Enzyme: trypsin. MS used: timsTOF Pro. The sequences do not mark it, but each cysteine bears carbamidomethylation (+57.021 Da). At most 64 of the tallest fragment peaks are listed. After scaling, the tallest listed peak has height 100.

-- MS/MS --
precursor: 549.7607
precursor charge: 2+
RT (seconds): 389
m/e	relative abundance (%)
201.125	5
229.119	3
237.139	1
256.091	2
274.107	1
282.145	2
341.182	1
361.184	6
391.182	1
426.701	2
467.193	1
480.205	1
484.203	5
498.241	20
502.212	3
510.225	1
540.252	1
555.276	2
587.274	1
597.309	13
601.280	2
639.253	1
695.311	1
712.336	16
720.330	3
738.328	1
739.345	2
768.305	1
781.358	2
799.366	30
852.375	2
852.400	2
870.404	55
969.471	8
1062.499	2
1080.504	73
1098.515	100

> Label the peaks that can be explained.
361.18	y3 +EGR
498.24	y4 +H
597.31	y5 +V
712.34	y6 +D
799.37	y7 +S
870.40	y8 +A
969.47	y9 +V
229.12	b2 +EV
502.21	b5 +ASD
601.28	b6 +V
695.31	y6-NH3
781.36	y7-H2O
391.18	y7-H2O²⁺
852.40	y8-H2O
426.70	y8-H2O²⁺
282.15	b3-H2O
484.20	b5-H2O
720.33	b7-H2O
201.13	a2
1098.52	precursor

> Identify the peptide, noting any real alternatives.
EVASDVHEGR (near certain, 99%)

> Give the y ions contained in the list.
y3, y4, y5, y6, y7, y8 and y9.

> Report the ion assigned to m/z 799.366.
The peak at m/z 799.366 is y7: the last 7 residues (SDVHEGR), charge 1+.

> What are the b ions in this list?
b2, b5 and b6.